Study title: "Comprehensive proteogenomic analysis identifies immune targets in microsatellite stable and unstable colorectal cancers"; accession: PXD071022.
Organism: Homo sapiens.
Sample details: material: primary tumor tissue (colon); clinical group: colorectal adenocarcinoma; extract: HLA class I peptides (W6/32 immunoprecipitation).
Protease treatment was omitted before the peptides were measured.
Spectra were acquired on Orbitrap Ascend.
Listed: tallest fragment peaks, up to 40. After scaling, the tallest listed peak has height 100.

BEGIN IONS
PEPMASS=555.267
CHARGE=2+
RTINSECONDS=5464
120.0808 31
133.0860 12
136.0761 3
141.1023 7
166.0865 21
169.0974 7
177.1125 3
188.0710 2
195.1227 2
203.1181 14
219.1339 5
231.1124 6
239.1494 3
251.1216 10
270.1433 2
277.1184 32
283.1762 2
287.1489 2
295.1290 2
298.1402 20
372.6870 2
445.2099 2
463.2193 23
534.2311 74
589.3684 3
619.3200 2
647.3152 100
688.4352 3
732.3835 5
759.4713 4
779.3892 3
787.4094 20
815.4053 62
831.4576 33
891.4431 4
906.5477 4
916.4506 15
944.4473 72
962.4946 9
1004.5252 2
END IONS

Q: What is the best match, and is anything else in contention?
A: RDFDIPAEF - 0.99

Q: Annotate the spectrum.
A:
  166.09 y1
  295.13 y2
  463.22 y4
  534.23 b4
  647.32 b5
  372.69 b6²⁺
  815.41 b7
  944.45 b8
  277.12 y2-H2O
  445.21 y4-H2O
  619.32 a5
  787.41 a7
  916.45 a8
  141.10 int. PA-CO
  169.10 int. PA
  298.14 int. PAE
  120.08 imm. F
Probable second peptide in the scan: TTFAVTSILR [z=2] - y5 589.37, y6 688.44, y7 759.47, y8 906.55